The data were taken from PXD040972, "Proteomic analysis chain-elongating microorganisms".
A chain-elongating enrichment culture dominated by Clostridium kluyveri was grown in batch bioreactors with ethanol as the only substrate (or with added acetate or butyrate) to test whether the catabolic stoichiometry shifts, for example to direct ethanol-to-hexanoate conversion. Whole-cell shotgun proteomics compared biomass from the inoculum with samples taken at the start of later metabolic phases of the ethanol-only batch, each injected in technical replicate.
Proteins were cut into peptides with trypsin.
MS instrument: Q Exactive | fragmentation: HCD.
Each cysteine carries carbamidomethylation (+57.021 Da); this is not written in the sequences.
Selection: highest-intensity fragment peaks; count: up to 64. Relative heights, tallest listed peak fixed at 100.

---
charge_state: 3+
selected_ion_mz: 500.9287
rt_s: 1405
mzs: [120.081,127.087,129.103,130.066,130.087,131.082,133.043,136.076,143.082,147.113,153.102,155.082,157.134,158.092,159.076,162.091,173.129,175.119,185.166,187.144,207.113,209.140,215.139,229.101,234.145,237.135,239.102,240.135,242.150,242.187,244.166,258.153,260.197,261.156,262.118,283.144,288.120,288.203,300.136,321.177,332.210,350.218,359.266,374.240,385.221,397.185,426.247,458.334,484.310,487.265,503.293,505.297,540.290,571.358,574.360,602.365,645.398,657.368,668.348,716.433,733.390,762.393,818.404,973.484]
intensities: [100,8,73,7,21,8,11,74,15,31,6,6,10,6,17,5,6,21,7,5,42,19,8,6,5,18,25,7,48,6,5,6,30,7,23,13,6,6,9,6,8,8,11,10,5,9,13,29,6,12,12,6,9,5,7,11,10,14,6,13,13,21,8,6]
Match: RTPANQACVTNLR 0.90
Molecular formula: C60H105N23O20S
Error: +1.0 ppm
Explained intensity: 13%
Bond coverage: 9 of 12
Measured neutral mass: 1499.764 Da
Peak annotations: immonium C(cam) at 133.043 | y1-NH3 at 158.092 | y1 at 175.119 | b2 at 258.153 | y2 at 288.203 | y3-NH3 at 385.221 | b4 at 426.247 | y4 at 503.293 | b5 at 540.290 | y5 at 602.365 | b6 at 668.348 | y6 at 762.393